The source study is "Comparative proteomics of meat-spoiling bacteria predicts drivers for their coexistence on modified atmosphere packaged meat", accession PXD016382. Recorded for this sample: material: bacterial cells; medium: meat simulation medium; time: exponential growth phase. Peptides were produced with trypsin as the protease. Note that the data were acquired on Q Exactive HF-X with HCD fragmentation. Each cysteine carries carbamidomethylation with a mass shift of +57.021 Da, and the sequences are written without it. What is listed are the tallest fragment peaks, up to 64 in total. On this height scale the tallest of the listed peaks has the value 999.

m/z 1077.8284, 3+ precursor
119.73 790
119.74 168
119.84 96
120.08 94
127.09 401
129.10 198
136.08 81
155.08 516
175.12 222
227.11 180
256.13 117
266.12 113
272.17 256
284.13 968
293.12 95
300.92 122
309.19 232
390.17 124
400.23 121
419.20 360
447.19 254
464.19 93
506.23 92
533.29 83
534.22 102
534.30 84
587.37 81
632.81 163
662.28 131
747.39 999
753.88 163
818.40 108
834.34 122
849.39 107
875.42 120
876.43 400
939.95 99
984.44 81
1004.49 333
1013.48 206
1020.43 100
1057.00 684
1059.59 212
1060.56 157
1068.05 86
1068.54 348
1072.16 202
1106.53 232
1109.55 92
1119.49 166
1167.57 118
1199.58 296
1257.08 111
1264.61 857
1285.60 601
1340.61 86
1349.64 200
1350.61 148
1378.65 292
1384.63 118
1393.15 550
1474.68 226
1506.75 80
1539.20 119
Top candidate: GPEYSQGDWVSFENEKNPYQEPSYQPR
Confidence in the match: 0.99
Mods: none; Elemental formula: C144H199N37O49; Taxon: Carnobacterium maltaromaticum; Precursor neutral mass: 3230.463 Da; Order not fixed by the main ion series: G1-P2, P18-Y19, P22-Y24
Interpreted peaks: y6 747.39 | b3 284.13 | y10 1264.61 | y17^2 1057.00 | y21^2 1285.60 | y23^2 1393.15 | b2 155.08 | a2 127.09 | y7 876.43 | a4 419.20 | y8 1004.49 | y19^2 1199.58 | y11 1378.65 | y2 272.17 | b4 447.19 | y18^2 1106.53 | y24^2 1474.68 | y1 175.12 | y16^2 1013.48 | precursor-NH3^3 1072.16 | y22^2 1349.64 | internal-PE 227.11 | b10 1119.49 | y12^2 753.88 | y10^2 632.81 | b6 662.28 | internal-PEY 390.17 | b8 834.34 | y3 400.23 | y14^2 875.42 | y25^2 1539.20 | y23-NH3^2 1384.63 | a3 256.13 | b3-H2O 266.12 | y20^2 1257.08 | y13^2 818.40 | b5 534.22 | y15^2 939.95 | internal-EY 293.12 | imm. F 120.08 | a5 506.23 | y22-H2O^2 1340.61 | b17^2 984.44 | imm. Y 136.08 | y12 1506.75